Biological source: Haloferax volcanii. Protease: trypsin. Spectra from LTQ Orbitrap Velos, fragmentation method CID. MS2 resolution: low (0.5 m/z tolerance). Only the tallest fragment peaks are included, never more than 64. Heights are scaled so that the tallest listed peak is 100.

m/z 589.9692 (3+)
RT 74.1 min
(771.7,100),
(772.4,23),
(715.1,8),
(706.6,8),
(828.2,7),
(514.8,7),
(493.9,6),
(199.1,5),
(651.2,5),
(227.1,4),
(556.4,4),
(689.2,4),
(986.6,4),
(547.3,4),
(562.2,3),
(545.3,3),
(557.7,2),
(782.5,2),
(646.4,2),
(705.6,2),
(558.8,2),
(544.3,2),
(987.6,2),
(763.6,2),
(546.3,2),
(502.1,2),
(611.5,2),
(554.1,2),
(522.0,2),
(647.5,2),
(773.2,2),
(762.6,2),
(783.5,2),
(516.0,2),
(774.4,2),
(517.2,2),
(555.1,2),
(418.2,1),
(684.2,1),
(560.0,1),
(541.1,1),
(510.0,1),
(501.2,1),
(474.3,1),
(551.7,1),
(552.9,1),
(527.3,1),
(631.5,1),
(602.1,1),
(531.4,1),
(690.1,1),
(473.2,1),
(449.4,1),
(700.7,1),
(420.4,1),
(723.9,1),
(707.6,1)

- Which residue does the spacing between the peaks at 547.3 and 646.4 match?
  Taking the difference yields 99.1, in agreement with valine (V), residue mass 99.1.

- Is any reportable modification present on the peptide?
  The answer is no.

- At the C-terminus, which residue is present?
  The residue is phenylalanine (F).

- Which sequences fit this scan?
  IIIQKADPDQVEHDF
Match confidence: high

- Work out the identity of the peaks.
  y(13)(2+) at 771.7, y(12)(2+) at 715.1, y(14)(2+) at 828.2, y(13)(3+) at 514.8, y(8)(2+) at 493.9, a(2) at 199.1, y(11)(2+) at 651.2, b(2) at 227.1, y(8) at 986.6, y(4) at 547.3, b(10)(2+) at 562.2, b(7) at 782.5, y(5) at 646.4, y(8) iso1 at 987.6, b(11)(2+) at 611.5, b(7) iso1 at 783.5

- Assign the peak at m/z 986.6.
  The peak at m/z 986.6 belongs to y(8), i.e. the last 8 residues (PDQVEHDF), charge 1+.